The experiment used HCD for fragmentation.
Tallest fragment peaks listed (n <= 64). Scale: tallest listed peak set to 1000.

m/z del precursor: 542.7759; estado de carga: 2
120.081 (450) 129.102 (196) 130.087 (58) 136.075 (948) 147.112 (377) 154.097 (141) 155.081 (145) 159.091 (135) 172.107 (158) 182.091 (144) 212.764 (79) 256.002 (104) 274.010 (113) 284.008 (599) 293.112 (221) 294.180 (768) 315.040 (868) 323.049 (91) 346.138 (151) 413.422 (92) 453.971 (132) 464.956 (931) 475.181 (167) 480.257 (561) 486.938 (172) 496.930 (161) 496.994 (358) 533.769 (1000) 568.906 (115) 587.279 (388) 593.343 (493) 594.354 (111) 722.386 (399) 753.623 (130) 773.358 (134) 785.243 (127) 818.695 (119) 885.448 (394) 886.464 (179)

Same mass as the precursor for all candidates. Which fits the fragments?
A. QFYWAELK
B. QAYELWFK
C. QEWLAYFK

B

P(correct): 99%
Peak assignments:
533.769 precursor-H2O++
136.075 imm. Y
294.180 y2
480.257 y3
593.343 y4
120.081 imm. F
722.386 y5
885.448 y6
587.279 b5-H2O
147.112 y1
293.112 int YE
129.102 y1-H2O
475.181 b4-NH3
172.107 a2
346.138 b3-NH3
182.091 b2-H2O
159.091 imm. W
773.358 b6-H2O
130.087 y1-NH3